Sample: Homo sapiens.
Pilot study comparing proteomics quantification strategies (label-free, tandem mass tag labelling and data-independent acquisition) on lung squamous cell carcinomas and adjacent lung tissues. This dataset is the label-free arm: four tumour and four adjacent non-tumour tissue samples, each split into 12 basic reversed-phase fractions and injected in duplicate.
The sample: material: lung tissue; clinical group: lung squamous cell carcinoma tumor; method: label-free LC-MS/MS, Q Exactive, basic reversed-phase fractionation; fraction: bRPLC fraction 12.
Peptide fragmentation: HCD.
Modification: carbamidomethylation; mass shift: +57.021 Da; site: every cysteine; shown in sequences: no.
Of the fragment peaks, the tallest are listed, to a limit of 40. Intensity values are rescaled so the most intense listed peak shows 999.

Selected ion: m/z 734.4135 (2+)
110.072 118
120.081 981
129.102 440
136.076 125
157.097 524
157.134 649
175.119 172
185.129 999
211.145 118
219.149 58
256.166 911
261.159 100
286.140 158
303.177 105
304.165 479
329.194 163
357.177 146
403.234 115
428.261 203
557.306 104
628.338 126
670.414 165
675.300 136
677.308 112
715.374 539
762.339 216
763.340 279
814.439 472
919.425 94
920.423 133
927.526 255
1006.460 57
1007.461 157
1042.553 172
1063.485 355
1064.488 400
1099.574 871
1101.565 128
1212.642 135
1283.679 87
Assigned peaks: 129.102 (int. VG-CO); 157.097 (int. VG); 157.134 (a(2)); 175.119 (y(1)); 185.129 (b(2)); 256.166 (b(3)); 286.140 (int. IGD); 329.194 (y(3)); 357.177 (int. AIGD); 428.261 (y(4)); 557.306 (y(5)); 628.338 (y(6)); 715.374 (y(7)); 814.439 (y(8)); 927.526 (y(9)); 1042.553 (y(10)); 1099.574 (y(11))
First choice: ALAIGDLVSAEVGPR - 0.99
PTMs: none
Molecular formula: C64H110N18O21
Intensity explained: 60%
Protein: Aminopeptidase B (RNPEP, Q9H4A4)
Protein positions: 232-246
Organism: Homo sapiens
Neutral mass: 1466.812 Da